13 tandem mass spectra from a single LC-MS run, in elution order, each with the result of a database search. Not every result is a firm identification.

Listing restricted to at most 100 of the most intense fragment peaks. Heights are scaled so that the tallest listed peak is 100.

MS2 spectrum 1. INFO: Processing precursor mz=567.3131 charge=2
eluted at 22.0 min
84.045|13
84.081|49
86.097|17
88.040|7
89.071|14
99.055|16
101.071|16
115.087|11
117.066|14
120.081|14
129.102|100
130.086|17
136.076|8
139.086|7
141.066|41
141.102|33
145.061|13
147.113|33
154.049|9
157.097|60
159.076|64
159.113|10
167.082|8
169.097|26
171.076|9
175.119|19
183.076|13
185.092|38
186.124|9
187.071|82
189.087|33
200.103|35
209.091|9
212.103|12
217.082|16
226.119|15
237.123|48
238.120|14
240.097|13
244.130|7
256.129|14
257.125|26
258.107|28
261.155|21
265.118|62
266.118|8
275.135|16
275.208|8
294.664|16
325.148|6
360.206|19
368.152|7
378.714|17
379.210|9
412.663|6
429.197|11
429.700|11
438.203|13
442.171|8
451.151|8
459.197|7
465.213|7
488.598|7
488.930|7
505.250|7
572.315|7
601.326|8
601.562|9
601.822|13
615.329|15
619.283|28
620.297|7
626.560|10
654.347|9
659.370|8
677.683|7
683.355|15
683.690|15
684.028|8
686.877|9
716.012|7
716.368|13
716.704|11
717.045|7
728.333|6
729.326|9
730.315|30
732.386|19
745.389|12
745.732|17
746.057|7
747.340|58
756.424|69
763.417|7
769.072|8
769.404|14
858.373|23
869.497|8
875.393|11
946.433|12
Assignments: [(147.113, "y1"), (659.370, "y6"), (756.424, "y7"), (378.714, "y7^2+"), (869.497, "y8"), (265.118, "b2"), (572.315, "b5"), (379.210, "b7^2+"), (129.102, "y1-18"), (130.086, "y1-17"), (237.123, "a2"), (84.045, "imm. E-18"), (84.081, "imm. K-17"), (86.097, "imm. L/I"), (136.076, "imm. Y")]
Leading candidate: TYIPPKGETK
Assignment confidence: medium
Other contenders: none

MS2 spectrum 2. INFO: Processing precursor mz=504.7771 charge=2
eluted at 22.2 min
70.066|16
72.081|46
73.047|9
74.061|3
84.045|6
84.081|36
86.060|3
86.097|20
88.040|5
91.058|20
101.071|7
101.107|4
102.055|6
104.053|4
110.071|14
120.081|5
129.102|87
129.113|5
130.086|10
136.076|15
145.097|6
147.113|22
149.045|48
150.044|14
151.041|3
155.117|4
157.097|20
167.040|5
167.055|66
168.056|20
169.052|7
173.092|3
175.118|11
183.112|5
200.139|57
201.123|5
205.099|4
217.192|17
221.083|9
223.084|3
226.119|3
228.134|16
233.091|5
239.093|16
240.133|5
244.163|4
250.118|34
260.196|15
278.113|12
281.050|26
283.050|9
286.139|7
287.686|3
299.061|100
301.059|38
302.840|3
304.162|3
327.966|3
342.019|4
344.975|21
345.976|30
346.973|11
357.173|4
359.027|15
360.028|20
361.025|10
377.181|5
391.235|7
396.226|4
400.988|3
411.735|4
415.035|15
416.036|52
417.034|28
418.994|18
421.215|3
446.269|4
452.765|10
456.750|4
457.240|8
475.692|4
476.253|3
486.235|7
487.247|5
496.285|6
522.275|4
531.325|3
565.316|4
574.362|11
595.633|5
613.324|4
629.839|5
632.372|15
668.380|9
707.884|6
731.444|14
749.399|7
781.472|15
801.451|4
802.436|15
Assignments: no ion series assigned
Leading candidate: no peptide assigned

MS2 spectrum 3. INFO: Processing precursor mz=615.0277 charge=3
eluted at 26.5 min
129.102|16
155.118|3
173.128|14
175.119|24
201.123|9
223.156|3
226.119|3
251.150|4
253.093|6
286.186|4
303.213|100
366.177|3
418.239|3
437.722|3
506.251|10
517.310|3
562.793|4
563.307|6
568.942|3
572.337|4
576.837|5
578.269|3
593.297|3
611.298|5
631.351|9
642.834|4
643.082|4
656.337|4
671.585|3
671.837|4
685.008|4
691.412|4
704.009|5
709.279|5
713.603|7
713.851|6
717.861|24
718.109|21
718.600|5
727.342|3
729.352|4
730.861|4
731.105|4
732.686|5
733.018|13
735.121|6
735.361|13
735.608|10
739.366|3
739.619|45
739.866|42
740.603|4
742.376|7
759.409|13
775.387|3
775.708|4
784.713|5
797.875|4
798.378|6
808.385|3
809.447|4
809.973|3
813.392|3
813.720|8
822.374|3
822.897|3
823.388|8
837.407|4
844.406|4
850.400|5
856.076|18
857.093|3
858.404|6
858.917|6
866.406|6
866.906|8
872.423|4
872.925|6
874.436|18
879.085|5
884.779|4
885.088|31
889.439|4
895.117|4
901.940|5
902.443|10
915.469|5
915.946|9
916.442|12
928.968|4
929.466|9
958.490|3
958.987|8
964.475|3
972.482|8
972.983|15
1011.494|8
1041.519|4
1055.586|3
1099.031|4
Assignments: no ion series assigned
Leading candidate: unidentified

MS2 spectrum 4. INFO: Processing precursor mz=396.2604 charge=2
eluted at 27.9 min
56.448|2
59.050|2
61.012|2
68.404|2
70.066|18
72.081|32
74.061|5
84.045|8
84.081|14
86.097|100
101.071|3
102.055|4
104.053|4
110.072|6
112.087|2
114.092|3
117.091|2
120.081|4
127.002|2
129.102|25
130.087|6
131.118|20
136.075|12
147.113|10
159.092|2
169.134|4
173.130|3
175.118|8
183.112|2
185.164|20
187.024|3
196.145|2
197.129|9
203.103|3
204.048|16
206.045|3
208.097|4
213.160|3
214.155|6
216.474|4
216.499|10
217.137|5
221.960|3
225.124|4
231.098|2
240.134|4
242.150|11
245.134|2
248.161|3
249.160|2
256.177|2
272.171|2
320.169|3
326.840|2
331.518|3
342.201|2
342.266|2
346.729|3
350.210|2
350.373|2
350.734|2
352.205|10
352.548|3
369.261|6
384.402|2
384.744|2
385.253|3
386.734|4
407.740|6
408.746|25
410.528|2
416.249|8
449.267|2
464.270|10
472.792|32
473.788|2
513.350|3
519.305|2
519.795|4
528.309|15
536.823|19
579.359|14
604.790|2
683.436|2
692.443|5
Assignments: [(175.118, "y1"), (272.171, "y2"), (385.253, "y3"), (692.443, "y6"), (346.729, "y6^2+"), (197.129, "b2"), (169.134, "a2"), (70.066, "imm. P"), (72.081, "imm. V"), (86.097, "imm. L/I"), (112.087, "imm. R-17")]
Leading candidate: VPIPIPR
Assignment confidence: low
Other contenders: none

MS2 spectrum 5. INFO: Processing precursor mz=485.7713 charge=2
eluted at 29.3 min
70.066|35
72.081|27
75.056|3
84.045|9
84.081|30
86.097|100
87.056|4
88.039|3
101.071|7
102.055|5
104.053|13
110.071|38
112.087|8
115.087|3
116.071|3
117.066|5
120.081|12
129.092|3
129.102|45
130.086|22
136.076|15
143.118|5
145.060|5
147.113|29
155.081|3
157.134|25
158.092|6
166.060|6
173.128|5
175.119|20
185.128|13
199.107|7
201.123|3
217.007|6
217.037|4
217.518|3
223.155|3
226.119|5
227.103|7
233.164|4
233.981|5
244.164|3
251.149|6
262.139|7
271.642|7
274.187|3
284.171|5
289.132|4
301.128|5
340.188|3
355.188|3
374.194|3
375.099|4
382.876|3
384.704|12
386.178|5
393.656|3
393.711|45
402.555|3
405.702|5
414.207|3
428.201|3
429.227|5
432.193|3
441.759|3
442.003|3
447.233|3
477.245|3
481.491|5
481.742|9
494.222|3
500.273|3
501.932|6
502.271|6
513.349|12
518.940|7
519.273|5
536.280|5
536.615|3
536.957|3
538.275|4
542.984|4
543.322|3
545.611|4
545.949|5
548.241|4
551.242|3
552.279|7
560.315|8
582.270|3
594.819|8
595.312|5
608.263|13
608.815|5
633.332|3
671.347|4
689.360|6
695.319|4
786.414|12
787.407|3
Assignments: [(147.113, "y1"), (284.171, "y2"), (447.233, "y3"), (560.315, "y4"), (689.360, "y5"), (786.414, "y6"), (393.711, "y6^2+"), (429.227, "y7^2+"), (185.128, "b2"), (129.102, "y1-18"), (130.086, "y1-17"), (671.347, "y5-18"), (384.704, "y6-18^2+"), (157.134, "a2"), (199.107, "internal PE-28"), (227.103, "internal PE"), (301.128, "internal YH"), (340.188, "internal PEL"), (70.066, "imm. P"), (84.045, "imm. E-18"), (84.081, "imm. K-17"), (86.097, "imm. L/I"), (102.055, "imm. E"), (110.071, "imm. H"), (136.076, "imm. Y")]
Leading candidate: IAPELYHK
Assignment confidence: high
Other contenders: none

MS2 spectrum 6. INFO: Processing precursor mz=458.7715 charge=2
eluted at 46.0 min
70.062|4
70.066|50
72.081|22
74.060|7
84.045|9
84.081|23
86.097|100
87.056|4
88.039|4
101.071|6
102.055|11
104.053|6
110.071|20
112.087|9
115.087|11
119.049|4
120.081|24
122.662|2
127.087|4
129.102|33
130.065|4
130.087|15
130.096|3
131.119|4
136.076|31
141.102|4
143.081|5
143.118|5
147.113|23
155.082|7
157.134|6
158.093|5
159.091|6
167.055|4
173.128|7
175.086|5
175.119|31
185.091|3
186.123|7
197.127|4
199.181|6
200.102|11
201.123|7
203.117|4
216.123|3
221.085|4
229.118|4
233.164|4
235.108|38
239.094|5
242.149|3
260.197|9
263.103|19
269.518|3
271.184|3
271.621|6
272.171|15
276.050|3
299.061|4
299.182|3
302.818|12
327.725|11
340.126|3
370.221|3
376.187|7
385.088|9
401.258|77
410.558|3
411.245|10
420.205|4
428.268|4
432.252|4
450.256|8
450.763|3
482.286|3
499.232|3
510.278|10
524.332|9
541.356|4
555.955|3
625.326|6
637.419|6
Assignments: [(175.119, "y1"), (272.171, "y2"), (428.268, "y3"), (541.356, "y4"), (271.184, "y4^2+"), (327.725, "y5^2+"), (401.258, "y6^2+"), (263.103, "b2"), (376.187, "b3"), (158.093, "y1-17"), (411.245, "y3-17"), (524.332, "y4-17"), (637.419, "y5-17"), (88.039, "a1"), (235.108, "a2"), (450.256, "precursor-17^2+"), (70.066, "imm. P"), (86.097, "imm. L/I"), (112.087, "imm. R-17"), (120.081, "imm. F")]
Leading candidate: DFLLRPR
Assignment confidence: fairly high
Other contenders: none

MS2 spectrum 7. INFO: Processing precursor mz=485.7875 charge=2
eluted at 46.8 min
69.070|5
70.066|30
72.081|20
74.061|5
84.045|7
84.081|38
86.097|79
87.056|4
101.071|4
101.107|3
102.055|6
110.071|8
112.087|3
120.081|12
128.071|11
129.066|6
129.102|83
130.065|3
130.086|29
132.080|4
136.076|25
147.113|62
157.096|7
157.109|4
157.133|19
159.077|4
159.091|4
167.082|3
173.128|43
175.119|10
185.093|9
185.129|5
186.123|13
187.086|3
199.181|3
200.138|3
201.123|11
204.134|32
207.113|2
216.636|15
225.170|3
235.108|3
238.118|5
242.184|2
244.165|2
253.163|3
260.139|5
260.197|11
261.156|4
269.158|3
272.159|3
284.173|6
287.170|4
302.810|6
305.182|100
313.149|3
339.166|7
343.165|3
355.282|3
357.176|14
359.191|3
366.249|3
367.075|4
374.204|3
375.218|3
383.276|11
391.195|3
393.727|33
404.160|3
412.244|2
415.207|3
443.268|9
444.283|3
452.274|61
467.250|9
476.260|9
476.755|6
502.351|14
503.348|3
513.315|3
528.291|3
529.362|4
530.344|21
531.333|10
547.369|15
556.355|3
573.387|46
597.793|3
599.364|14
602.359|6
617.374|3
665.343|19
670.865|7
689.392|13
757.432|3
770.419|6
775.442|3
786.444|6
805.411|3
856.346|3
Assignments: [(175.119, "y1"), (531.333, "y5"), (602.359, "y6"), (689.392, "y7"), (786.444, "y8"), (393.727, "y8^2+"), (185.129, "b2"), (157.109, "y1-18"), (513.315, "y5-18"), (157.133, "a2"), (70.066, "imm. P"), (72.081, "imm. V"), (86.097, "imm. L/I"), (112.087, "imm. R-17")]
Leading candidate: ALPSASLVGR
Assignment confidence: low
Other contenders: none

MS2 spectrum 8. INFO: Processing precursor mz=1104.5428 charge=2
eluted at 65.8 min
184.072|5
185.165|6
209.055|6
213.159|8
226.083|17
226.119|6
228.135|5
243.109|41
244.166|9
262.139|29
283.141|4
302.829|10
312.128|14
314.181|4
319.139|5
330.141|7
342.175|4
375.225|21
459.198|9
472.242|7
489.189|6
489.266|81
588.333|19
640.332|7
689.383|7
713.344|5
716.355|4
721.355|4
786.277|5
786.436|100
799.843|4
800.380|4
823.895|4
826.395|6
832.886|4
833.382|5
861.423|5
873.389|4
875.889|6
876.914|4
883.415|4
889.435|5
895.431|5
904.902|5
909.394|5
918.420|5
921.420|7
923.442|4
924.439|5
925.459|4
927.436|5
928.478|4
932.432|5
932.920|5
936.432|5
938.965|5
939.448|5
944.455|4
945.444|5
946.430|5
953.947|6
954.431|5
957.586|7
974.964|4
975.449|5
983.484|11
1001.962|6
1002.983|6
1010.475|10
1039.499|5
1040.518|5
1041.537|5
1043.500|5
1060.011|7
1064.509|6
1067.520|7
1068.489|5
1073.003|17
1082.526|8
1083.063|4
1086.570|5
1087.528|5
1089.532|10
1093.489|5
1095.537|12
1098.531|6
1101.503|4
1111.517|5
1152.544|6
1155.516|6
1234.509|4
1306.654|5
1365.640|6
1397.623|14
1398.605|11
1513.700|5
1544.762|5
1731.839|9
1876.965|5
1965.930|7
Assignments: no ion series assigned
Leading candidate: unknown

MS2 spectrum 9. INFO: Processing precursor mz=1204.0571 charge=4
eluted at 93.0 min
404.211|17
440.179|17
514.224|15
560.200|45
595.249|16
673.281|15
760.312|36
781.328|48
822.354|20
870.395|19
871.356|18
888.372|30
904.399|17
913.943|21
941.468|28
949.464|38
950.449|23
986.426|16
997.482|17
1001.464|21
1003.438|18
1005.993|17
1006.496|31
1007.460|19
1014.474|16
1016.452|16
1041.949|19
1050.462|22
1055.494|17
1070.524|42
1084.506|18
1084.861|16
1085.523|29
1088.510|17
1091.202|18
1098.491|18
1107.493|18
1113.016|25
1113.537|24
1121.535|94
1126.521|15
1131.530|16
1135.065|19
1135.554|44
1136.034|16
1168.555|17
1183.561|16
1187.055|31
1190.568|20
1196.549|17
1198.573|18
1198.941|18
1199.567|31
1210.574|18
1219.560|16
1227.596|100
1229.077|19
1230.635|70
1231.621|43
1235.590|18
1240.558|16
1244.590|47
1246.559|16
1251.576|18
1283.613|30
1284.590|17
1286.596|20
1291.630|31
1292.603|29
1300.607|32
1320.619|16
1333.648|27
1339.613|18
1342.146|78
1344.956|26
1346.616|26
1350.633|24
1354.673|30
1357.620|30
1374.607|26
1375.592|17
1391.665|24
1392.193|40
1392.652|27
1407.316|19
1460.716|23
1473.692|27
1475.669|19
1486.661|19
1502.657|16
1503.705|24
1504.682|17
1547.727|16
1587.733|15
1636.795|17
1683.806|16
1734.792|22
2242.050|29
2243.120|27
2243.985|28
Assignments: no ion series assigned
Leading candidate: not identified

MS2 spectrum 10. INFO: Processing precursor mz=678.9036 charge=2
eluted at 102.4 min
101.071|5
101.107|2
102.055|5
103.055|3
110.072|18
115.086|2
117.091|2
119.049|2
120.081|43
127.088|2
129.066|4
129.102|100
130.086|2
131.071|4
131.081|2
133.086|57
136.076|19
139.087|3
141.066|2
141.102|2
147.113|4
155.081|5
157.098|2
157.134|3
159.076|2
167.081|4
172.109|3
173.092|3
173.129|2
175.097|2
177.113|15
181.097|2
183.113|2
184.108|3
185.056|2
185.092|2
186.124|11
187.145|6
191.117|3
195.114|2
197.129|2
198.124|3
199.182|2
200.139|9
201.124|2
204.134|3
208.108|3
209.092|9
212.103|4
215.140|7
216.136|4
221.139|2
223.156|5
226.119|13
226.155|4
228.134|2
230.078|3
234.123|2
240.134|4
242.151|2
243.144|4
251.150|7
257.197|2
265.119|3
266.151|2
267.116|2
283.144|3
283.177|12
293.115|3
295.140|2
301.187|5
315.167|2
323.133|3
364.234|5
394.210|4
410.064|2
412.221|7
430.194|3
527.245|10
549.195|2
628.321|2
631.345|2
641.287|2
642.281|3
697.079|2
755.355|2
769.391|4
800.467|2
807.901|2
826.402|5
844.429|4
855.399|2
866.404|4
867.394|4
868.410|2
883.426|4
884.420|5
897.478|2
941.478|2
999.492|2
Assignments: no ion series assigned
Leading candidate: none found

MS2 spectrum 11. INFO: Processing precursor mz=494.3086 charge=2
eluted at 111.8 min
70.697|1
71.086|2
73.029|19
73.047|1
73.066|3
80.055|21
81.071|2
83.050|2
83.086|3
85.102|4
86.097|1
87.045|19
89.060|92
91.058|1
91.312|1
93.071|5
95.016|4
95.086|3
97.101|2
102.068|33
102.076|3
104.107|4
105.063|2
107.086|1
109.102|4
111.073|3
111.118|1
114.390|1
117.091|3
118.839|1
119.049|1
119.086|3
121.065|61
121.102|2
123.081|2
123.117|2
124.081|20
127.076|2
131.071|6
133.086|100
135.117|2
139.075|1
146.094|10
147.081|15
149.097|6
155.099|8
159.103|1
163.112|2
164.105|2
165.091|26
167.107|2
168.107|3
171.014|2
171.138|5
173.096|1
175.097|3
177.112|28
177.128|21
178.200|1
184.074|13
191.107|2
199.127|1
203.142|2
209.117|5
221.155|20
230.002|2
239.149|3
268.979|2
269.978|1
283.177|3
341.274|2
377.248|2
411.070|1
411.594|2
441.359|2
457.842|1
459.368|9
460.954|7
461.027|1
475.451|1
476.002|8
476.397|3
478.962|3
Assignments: no ion series assigned
Leading candidate: not identified

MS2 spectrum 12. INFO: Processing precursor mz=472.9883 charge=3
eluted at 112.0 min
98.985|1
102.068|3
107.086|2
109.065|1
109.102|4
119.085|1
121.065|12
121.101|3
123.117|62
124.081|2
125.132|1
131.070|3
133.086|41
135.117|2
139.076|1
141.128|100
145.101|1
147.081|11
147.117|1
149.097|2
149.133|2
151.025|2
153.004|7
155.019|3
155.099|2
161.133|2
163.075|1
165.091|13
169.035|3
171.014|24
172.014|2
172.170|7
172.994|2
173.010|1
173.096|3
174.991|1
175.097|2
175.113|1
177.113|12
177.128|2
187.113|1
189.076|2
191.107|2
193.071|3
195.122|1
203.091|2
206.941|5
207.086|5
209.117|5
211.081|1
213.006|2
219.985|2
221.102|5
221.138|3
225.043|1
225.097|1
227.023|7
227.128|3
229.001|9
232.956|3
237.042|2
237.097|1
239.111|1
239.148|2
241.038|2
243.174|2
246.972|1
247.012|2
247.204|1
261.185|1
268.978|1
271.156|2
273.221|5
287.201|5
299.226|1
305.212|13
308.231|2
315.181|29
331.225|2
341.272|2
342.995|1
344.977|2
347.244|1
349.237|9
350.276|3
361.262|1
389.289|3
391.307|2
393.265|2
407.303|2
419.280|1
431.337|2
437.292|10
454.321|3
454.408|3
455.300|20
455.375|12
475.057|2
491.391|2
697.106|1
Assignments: no ion series assigned
Leading candidate: none found

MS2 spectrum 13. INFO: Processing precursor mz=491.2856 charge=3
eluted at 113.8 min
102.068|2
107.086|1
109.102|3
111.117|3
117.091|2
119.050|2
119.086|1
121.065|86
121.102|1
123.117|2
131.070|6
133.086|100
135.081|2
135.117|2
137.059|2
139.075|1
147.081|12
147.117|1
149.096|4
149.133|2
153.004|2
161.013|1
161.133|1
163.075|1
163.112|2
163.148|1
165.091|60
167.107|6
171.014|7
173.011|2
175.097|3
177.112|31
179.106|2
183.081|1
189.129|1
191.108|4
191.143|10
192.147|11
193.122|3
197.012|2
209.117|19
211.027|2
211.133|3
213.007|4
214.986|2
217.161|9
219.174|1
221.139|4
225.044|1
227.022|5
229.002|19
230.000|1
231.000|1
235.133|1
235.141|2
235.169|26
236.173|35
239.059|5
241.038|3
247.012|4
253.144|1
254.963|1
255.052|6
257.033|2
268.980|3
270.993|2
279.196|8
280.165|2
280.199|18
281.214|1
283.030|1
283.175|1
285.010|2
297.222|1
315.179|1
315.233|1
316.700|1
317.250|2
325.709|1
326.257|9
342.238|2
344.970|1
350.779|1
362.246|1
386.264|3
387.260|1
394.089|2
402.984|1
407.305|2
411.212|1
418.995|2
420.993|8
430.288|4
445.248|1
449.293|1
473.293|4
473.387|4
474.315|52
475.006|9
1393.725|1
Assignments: no ion series assigned
Leading candidate: unassigned

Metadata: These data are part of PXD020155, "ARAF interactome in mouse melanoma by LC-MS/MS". organism=Mus musculus. The study asks which proteins bind ARAF in NRAS-mutated mouse melanoma cells. Endogenous ARAF was immunoprecipitated from ARAF-only cells (BRAF and CRAF double knockout, 5 replicates) and from control cells with shRNA knockdown of ARAF (4 replicates). The immune complexes were compared by label-free quantitative LC-MS/MS. The sample: strain: NRAS-mutated mouse melanoma cells; material: cultured melanoma cells; medium: HAM F-12 with 10% fetal bovine serum; extract: anti-ARAF immunoprecipitation, on-bead tryptic digest. The digest was prepared with trypsin. For these measurements the instrument was Q Exactive HF-X and fragmentation was done by HCD.